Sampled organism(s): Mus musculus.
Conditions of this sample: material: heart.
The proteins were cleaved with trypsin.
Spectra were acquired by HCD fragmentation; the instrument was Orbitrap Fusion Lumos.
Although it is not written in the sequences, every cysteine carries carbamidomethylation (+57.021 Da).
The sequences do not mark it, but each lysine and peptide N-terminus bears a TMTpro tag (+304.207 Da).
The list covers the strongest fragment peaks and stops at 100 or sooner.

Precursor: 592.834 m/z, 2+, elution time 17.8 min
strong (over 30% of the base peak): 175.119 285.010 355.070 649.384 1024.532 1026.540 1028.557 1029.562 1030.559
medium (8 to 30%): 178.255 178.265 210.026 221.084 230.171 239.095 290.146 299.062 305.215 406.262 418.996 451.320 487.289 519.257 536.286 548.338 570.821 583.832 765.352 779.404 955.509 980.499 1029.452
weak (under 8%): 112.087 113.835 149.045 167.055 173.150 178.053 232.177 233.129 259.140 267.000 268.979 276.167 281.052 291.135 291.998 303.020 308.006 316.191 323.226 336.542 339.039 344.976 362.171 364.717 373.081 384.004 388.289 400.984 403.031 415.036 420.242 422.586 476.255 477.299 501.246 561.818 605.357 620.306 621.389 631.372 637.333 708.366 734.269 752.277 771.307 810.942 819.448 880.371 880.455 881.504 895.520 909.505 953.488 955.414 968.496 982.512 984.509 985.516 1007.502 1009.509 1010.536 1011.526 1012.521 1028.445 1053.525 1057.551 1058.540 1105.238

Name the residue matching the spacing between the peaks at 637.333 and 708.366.
The observed gap, 71.033, agrees with the residue mass of alanine (A), 71.037.

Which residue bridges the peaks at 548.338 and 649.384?
That is a gap of 101.046, so it matches threonine (T) (residue mass 101.048).

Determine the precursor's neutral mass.
1183.653 Da, i.e. (m/z − 1.00728) × 2.

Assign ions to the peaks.
b4+ = 649.384 | y1+ = 175.119 | y4-NH3+ = 519.257 | b3+ = 548.338 | y7+ = 779.404 | precursor-H2O++ = 583.832 | y4+ = 536.286 | b1+ = 406.262 | intact tag = 305.215 | y2-NH3+ = 259.140 | b4-H2O+ = 631.372 | y6+ = 708.366 | b6+ = 909.505 | y2+ = 276.167 | y5+ = 637.333 | b2+ = 477.299 | y5-NH3+ = 620.306 | a6+ = 881.504 | a4+ = 621.389 | imm. R-NH3 = 112.087

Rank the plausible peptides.
TAATPYTR (confidence 99%)